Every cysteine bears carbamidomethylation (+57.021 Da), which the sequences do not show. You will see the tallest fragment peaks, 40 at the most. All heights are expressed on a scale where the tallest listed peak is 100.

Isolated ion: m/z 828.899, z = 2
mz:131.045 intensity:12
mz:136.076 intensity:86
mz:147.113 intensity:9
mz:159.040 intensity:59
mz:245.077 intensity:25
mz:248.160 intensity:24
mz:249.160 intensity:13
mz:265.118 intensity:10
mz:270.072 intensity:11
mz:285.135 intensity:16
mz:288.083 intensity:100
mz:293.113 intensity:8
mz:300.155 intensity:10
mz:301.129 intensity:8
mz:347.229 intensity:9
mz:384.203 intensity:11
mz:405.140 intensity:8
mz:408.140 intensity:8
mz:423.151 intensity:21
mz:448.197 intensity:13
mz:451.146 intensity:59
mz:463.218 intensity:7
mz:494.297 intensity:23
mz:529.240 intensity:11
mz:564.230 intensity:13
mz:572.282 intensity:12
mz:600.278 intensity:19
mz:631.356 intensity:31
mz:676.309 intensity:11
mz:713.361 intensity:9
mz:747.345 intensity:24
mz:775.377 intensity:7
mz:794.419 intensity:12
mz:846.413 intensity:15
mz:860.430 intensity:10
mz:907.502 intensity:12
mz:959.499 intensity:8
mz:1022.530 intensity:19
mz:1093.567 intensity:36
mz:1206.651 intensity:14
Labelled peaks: 147.113 y1+; 248.160 y2+; 347.229 y3+; 494.297 y4+; 631.356 y5+; 794.419 y6+; 907.502 y7+; 1022.530 y8+; 1093.567 y9+; 1206.651 y10+; 159.040 b1+; 288.083 b2+; 451.146 b3+; 564.230 b4+; 270.072 b2-H2O+; 131.045 a1+; 423.151 a3+; 265.118 internal-EY-CO; 285.135 internal-HF; 293.113 internal-EY; 300.155 internal-LAD; 301.129 internal-YH; 384.203 internal-HFV; 448.197 internal-YHF; 463.218 internal-YLAD; 529.240 internal-DLYH; 136.076 Imm-Y
Peptide: (carb)-DEYLADLYHFVTK
ID confidence: 99%
Modifications: carbamylation on the N-terminus; Theoretical neutral mass: 1655.7831 Da; Intensity explained: 79%; Observed mass: 1655.783 Da; Residues whose order the peaks leave open: none

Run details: The sample was prepared from Homo sapiens. The sample: clinical group: histologically normal; time: adult; material: CD4+ T cells; extract: basic reversed-phase peptide fractionation; method: basic reversed-phase fractionation, LTQ Orbitrap Elite; fraction: 20. The digesting enzyme was trypsin. Fragmentation: HCD.